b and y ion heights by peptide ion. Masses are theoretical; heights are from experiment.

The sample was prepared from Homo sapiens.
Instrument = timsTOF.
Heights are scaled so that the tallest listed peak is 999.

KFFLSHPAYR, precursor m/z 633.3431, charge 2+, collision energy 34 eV
peak 1137.584 I=999 <y9>
peak 990.516 I=546 <y8>
peak 843.447 I=539 <y7>
peak 760.414 I=406 <b6>
peak 730.363 I=695 <y6>
peak 643.331 I=359 <y5>
peak 623.355 I=258 <b5>
peak 536.323 I=265 <b4>
peak 506.272 I=656 <y4>
peak 409.219 I=741 <y3>

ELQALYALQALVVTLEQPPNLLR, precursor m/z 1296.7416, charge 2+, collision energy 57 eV
peak 1279.737 I=394 <y11>
peak 1214.678 I=844 <b11>
peak 1180.668 I=915 <y10>
peak 837.494 I=872 <y7>
peak 709.436 I=999 <y6>

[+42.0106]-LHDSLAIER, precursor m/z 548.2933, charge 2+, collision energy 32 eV
peak 940.485 I=564 <y8>
peak 921.468 I=222 <b8>
peak 803.426 I=778 <y7>
peak 688.399 I=999 <y6>
peak 679.341 I=242 <b6>
peak 608.304 I=272 <b5>
peak 601.367 I=222 <y5>
peak 488.283 I=304 <y4>
peak 417.246 I=145 <y3>
peak 408.188 I=183 <b3>
peak 293.161 I=195 <b2>

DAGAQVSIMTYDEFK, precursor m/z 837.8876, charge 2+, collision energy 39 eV
peak 1360.645 I=510 <y11>
peak 1232.587 I=612 <y10>
peak 1133.518 I=296 <y9>
peak 1046.486 I=296 <y8>
peak 933.402 I=775 <y7>
peak 873.413 I=826 <b9>
peak 802.362 I=622 <y6>
peak 742.373 I=530 <b8>
peak 701.314 I=560 <y5>
peak 629.289 I=785 <b7>
peak 542.257 I=612 <b6>
peak 443.188 I=826 <b5>
peak 423.224 I=581 <y3>
peak 315.130 I=999 <b4>
peak 244.093 I=754 <b3>

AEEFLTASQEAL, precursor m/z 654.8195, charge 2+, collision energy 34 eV
peak 1106.500 I=408 <b10>
peak 977.457 I=368 <b9>
peak 832.441 I=711 <y8>
peak 762.367 I=831 <b7>
peak 719.357 I=703 <y7>
peak 691.330 I=855 <b6>
peak 618.309 I=503 <y6>
peak 590.282 I=751 <b5>
peak 547.272 I=551 <y5>
peak 477.198 I=576 <b4>
peak 332.182 I=999 <y3>
peak 330.130 I=536 <b3>

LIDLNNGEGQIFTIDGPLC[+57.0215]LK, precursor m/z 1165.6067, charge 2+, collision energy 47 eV
peak 1528.801 I=207 <b14>
peak 1461.777 I=246 <y13>
peak 1314.669 I=213 <b12>
peak 1276.697 I=431 <y11>
peak 1167.600 I=251 <b11>
peak 1163.613 I=999 <y10>
peak 1016.544 I=366 <y9>
peak 926.458 I=186 <b9>
peak 915.497 I=153 <y8>
peak 869.436 I=240 <b8>
peak 802.413 I=732 <y7>
peak 740.394 I=279 <b7>
peak 687.386 I=268 <y6>
peak 683.372 I=328 <b6>
peak 630.364 I=475 <y5>
peak 569.329 I=420 <b5>
peak 533.312 I=530 <y4>
peak 455.286 I=453 <b4>
peak 420.228 I=568 <y3>
peak 342.202 I=377 <b3>

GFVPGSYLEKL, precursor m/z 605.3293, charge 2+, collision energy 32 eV
peak 1005.562 I=173 <y9>
peak 906.493 I=999 <y8>
peak 821.419 I=175 <b8>
peak 809.440 I=175 <y7>
peak 752.419 I=142 <y6>
peak 665.387 I=175 <y5>
peak 502.324 I=194 <y4>
peak 389.239 I=206 <y3>
peak 304.166 I=154 <b3>
peak 260.197 I=182 <y2>
peak 205.097 I=263 <b2>

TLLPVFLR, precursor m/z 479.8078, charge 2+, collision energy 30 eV
peak 857.561 I=284 <y7>
peak 744.477 I=486 <y6>
peak 631.393 I=999 <y5>
peak 534.340 I=297 <y4>
peak 435.271 I=137 <y3>
peak 328.223 I=219 <b3>
peak 215.139 I=319 <b2>

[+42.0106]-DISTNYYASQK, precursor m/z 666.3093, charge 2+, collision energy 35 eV
peak 1061.490 I=382 <y9>
peak 974.458 I=267 <y8>
peak 970.415 I=223 <b8>
peak 873.410 I=547 <y7>
peak 759.367 I=134 <y6>
peak 596.304 I=471 <y5>
peak 573.251 I=223 <b5>
peak 433.241 I=560 <y4>
peak 362.203 I=999 <y3>
peak 358.161 I=585 <b3>
peak 271.129 I=439 <b2>

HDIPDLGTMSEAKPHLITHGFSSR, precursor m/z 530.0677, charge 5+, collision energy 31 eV
peak 1251.659 I=699 <y11>
peak 1154.607 I=203 <y10>
peak 1017.548 I=159 <y9>
peak 904.464 I=389 <y8>
peak 899.457 I=566 <y16++>
peak 849.410 I=164 <b8>
peak 833.937 I=442 <y15++>
peak 791.379 I=902 <y7>
peak 790.421 I=358 <y14++>
peak 748.362 I=252 <b7>
peak 698.332 I=265 <b13++>
peak 691.341 I=323 <b6>
peak 690.332 I=181 <y6>
peak 626.333 I=597 <y11++>
peak 578.257 I=455 <b5>
peak 577.807 I=999 <y10++>
peak 553.273 I=349 <y5>
peak 496.251 I=389 <y4>
peak 463.230 I=336 <b4>
peak 425.209 I=460 <b8++>
peak 396.193 I=720 <y7++>
peak 366.177 I=212 <b3>
peak 349.183 I=385 <y3>
peak 346.174 I=508 <b6++>
peak 345.670 I=623 <y6++>
peak 253.093 I=274 <b2>

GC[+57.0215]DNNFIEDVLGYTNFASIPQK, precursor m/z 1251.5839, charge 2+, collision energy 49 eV
peak 1497.631 I=367 <b13>
peak 1338.705 I=183 <y12>
peak 1334.568 I=272 <b12>
peak 1225.621 I=242 <y11>
peak 1168.600 I=408 <y10>
peak 1164.463 I=384 <b10>
peak 1065.394 I=396 <b9>
peak 1005.536 I=325 <y9>
peak 950.367 I=408 <b8>
peak 904.489 I=384 <y8>
peak 821.325 I=579 <b7>
peak 643.377 I=396 <y6>
peak 572.340 I=284 <y5>
peak 561.172 I=473 <b5>
peak 485.308 I=508 <y4>
peak 372.224 I=999 <y3>
peak 275.171 I=674 <y2>